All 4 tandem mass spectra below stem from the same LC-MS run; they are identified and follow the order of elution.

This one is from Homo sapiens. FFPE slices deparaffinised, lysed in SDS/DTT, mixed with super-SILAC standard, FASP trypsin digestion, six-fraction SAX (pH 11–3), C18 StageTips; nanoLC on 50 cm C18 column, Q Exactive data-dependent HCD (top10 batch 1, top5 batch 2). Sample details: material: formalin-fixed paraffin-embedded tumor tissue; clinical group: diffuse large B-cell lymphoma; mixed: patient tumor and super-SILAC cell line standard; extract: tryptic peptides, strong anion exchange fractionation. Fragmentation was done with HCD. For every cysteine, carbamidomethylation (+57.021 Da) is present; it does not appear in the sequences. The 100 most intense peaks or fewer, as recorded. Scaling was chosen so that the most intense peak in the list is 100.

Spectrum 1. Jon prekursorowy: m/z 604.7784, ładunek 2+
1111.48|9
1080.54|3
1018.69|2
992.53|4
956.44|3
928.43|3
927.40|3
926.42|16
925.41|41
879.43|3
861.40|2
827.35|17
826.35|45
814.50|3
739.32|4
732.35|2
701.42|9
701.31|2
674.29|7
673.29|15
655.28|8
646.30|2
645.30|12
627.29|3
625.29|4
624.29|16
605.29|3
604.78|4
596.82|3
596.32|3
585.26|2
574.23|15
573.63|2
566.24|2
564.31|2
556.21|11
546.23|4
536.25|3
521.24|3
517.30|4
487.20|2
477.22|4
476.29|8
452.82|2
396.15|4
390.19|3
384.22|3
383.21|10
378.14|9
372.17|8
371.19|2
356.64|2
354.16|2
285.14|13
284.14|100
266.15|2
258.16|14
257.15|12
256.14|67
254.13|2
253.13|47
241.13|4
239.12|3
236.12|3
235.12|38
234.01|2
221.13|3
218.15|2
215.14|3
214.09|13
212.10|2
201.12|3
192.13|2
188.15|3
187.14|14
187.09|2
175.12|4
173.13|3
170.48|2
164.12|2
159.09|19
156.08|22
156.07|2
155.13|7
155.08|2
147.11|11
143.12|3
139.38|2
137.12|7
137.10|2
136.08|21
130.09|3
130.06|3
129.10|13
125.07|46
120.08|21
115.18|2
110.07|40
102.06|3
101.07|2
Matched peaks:
156.08,y1 +H
253.13,y2 +P
390.19,y3 +H
477.22,y4 +S
624.29,y5 +F
739.32,y6 +D
826.35,y7 +S
925.41,y8 +V
1111.48,y9 +W
284.14,b2 +PW
383.21,b3 +V
585.26,b5 +SD
235.12,y2-H2O
256.14,a2
604.78,precursor(2+)
487.20,internal-DFSH
110.07,H immonium
120.08,F immonium
159.09,W immonium
236.12,y2-H2O+i
254.13,y2+i
257.15,a2+i
285.14,b2+i
625.29,y5+i
827.35,y7+i
926.42,y8+i
Leading candidate: PWVSDFSHPH
Confidence in the match: secure, 99%
Also possible: none close
Modified residues: none
Measured neutral mass: 1207.542 Da

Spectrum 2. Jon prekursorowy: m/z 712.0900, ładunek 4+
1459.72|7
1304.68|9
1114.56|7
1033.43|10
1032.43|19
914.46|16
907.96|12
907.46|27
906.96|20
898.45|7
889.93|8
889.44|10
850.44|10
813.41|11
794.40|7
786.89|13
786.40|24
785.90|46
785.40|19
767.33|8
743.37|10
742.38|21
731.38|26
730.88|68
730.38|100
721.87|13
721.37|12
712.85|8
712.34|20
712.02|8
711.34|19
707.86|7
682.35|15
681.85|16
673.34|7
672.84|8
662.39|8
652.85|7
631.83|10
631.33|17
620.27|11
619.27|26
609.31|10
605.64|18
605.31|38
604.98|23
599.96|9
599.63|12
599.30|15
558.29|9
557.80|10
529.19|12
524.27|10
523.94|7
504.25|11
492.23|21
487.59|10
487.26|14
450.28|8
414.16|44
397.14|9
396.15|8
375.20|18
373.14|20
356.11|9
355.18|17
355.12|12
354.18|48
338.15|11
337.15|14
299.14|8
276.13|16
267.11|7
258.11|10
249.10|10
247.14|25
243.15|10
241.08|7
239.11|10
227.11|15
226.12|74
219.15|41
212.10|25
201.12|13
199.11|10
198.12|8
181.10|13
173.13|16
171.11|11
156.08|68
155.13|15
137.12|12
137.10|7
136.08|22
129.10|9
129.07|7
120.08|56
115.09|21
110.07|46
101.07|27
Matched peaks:
156.08,y1 +H
227.11,y2 +A
355.18,y3 +Q
492.23,y4 +H
605.31,y5 +L
742.38,y6 +H
813.41,y7 +A
914.46,y8 +T
1114.56,y10 +SL
557.80,y10(2+)
631.33,y11(2+) +F
681.85,y12(2+) +T
730.38,y13(2+) +P
487.26,y13(3+)
794.40,y14(2+) +Q
906.96,y16(2+) +PQ
604.98,y16(3+)
247.14,b2 +VF
375.20,b3 +Q
504.25,b4 +E
619.27,b5 +D
1032.43,b9
338.15,y3-NH3
672.84,y12-H2O(2+)
721.37,y13-H2O(2+)
721.87,y13-NH3(2+)
785.40,y14-H2O(2+)
785.90,y14-NH3(2+)
898.45,y16-NH3(2+)
219.15,a2
171.11,internal-PT-CO
173.13,internal-SL-CO
181.10,internal-PT-H2O
198.12,internal-PQ-CO
199.11,internal-PT
201.12,internal-SL
212.10,internal-PN
226.12,internal-PQ
258.11,internal-QE
276.13,internal-FQ
299.14,internal-PNS
354.18,internal-PQQ
355.12,internal-QED-H2O
373.14,internal-QED
414.16,internal-DPNS
101.07,Q immonium
110.07,H immonium
120.08,F immonium
487.59,y13(3+)+i
620.27,b5+i
631.83,y11(2+)+i
673.34,y12-H2O(2+)+i
682.35,y12(2+)+i
730.88,y13(2+)+i
731.38,y13(2+)+2i
786.40,y14-NH3(2+)+i
907.46,y16(2+)+i
907.96,y16(2+)+2i
1033.43,b9+i
Leading candidate: VFQEDPNSDPQQPTFSLTAHLHQAH selected as M+1
Confidence in the match: probable, 90%
Also possible: none close
Modified residues: none
Measured neutral mass: 2844.331 Da (M+1 peak)

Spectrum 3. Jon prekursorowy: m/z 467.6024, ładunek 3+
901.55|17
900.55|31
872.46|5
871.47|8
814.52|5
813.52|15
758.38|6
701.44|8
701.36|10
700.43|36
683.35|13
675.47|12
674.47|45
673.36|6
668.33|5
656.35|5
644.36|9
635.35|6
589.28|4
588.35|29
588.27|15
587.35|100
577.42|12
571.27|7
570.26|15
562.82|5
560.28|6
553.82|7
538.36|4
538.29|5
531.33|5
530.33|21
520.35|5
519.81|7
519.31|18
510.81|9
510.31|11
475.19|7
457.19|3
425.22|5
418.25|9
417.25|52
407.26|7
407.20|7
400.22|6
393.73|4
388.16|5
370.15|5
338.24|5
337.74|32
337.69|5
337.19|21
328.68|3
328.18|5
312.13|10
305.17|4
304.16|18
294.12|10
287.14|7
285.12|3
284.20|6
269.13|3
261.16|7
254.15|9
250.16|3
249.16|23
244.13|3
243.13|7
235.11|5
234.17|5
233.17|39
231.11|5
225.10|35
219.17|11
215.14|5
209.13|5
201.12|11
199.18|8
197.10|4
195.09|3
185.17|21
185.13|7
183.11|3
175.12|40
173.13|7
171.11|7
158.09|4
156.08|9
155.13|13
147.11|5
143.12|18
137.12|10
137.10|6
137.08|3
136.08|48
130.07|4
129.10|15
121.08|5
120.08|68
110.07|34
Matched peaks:
175.12,y1 +R
304.16,y2 +E
417.25,y3 +L
209.13,y3(2+)
530.33,y4 +L
587.35,y5 +G
700.43,y6 +L
813.52,y7 +I
407.26,y7(2+)
900.55,y8 +S
519.31,y9(2+) +H
562.82,y10(2+) +S
644.36,y11(2+) +Y
588.27,b5
701.36,b6 +I
871.47,b8 +LG
158.09,y1-NH3
287.14,y2-NH3
400.22,y3-NH3
510.31,y9-H2O(2+)
553.82,y10-H2O(2+)
635.35,y11-H2O(2+)
570.26,b5-H2O
683.35,b6-H2O
249.16,a2
560.28,a5
673.36,a6
143.12,internal-LG-CO
171.11,internal-LG
173.13,internal-SI-CO
183.11,internal-SI-H2O
197.10,internal-SH-CO
201.12,internal-SI
215.14,internal-LE-CO
225.10,internal-SH
243.13,internal-LE
284.20,internal-ILG
294.12,internal-SHS-H2O
312.13,internal-SHS
370.15,internal-YSH-H2O
388.16,internal-YSH
425.22,internal-SHSI
475.19,internal-YSHS
110.07,H immonium
136.08,Y immonium
137.08,Y immonium+i
250.16,a2+i
305.17,y2+i
418.25,y3+i
510.81,y9-H2O(2+)+i
519.81,y9(2+)+i
531.33,y4+i
588.35,y5+i
589.28,b5+i
701.44,y6+i
814.52,y7+i
872.46,b8+i
901.55,y8+i
Leading candidate: LYSHSILGLLER
Confidence in the match: secure, 99%
Also possible: none close
Modified residues: none
Measured neutral mass: 1399.785 Da

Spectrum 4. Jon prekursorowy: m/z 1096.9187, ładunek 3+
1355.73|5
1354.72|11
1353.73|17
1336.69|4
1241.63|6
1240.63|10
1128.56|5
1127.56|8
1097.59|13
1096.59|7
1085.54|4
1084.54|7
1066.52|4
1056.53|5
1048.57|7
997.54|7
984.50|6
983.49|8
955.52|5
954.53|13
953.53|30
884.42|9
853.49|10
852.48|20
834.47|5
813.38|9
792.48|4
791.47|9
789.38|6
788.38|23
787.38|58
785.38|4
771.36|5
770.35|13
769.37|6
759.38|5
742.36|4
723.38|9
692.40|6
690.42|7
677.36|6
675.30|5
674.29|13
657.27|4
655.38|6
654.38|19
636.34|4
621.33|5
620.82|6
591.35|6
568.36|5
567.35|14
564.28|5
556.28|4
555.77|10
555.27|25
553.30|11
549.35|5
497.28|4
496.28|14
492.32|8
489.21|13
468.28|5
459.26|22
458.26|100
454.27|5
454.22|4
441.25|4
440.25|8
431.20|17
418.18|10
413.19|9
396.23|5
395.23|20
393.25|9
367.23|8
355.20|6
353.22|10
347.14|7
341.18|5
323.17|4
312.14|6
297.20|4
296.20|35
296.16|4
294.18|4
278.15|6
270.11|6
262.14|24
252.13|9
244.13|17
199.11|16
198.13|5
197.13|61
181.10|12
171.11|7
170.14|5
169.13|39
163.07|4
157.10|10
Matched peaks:
163.07,y2 +GS
262.14,y3 +V
458.26,y5 +PV
654.38,y7 +PV
852.48,y9 +PT
953.53,y10 +T
347.14,b3 +AM[+15.9949]Q
418.18,b4 +A
489.21,b5 +A
674.29,b7 +GQ
787.38,b8 +I
1056.53,b11 +PAT
1127.56,b12 +A
1240.63,b13 +L
1353.73,b14 +L
244.13,y3-H2O
440.25,y5-H2O
834.47,y9-H2O
657.27,b7-NH3
723.38,b8-CH4SO
769.37,b8-H2O
770.35,b8-NH3
1336.69,b14-NH3
759.38,a8
157.10,internal-VG
169.13,internal-PV-CO
171.11,internal-GL
181.10,internal-PT-H2O
197.13,internal-PV
199.11,internal-PT
270.11,internal-PDG
278.15,internal-PTP-H2O
294.18,internal-PVP
296.16,internal-PTP
296.20,internal-VPV
341.18,internal-PATA
353.22,internal-PVVG
393.25,internal-PVPV
395.23,internal-PTPV
431.20,internal-PTMT
454.27,internal-PATAL
492.32,internal-PVPVV
553.30,internal-PDGLAV
567.35,internal-PATALL
591.35,internal-PTPVPV
170.14,internal-PV-CO+i
198.13,internal-PV+i
297.20,internal-VPV+i
396.23,internal-PTPV+i
459.26,y5+i
568.36,internal-PATALL+i
655.38,y7+i
675.30,b7+i
771.36,b8-NH3+i
788.38,b8+i
853.49,y9+i
954.53,y10+i
1128.56,b12+i
1241.63,b13+i
1354.72,b14+i
1355.73,b14+2i
Leading candidate: AM[+15.9949]QAAGQIPATALLPTMTPDGLAVTPTPVPVVGS
Confidence in the match: secure, 99%
Also possible: none close
Modified residues: oxidation on M2
Measured neutral mass: 3287.734 Da